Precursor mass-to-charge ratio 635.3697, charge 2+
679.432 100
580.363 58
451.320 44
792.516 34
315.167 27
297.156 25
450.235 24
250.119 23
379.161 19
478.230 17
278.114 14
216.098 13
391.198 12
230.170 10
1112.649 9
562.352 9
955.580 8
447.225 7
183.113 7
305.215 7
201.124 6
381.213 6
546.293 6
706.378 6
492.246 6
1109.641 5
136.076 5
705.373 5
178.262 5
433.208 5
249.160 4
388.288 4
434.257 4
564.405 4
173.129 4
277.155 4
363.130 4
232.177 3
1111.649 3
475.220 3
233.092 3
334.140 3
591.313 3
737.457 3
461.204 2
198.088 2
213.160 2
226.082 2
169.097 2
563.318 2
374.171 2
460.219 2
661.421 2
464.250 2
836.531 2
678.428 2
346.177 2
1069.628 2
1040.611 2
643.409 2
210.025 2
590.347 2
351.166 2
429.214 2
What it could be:
- VTNYIVEK[TMTpro] (prob. 0.90)
PTMs: a TMTpro tag on K8; Chemical formula: C52[13C]7H97N11[15N]2O17; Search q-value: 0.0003; From protein: Titin (Ttn, A2ASS6); Protein positions: 32942-32949; Species: Mus musculus; Measured neutral mass: 1268.725 Da; Order not shown by the fragments: V1-T2
Interpreted peaks:
mz,ion
136.076,imm(Y)
173.129,a2
183.113,b2-H2O
198.088,TN-H2O internal
201.124,b2
213.160,IV internal
216.098,TN internal
249.160,YI-CO internal
250.119,NY-CO internal
277.155,YI internal
278.114,NY internal
297.156,b3-H2O
305.215,whole tag
315.167,b3
379.161,TNY internal
391.198,NYI internal
450.235,a4
451.320,y1
460.219,b4-H2O
461.204,b4-NH3
478.230,b4
492.246,TNYI internal
562.352,y2-H2O
563.318,a5
580.363,y2
591.313,b5
661.421,y3-H2O
679.432,y3
792.516,y4
955.580,y5
1069.628,y6

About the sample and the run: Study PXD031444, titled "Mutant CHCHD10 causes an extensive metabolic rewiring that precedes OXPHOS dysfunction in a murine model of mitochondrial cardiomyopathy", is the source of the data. organism=Mus musculus. Experimental condition: material: heart. Peptides were generated by digestion with trypsin. The peptide ions were fragmented by HCD; the mass spectrometer was Orbitrap Fusion Lumos.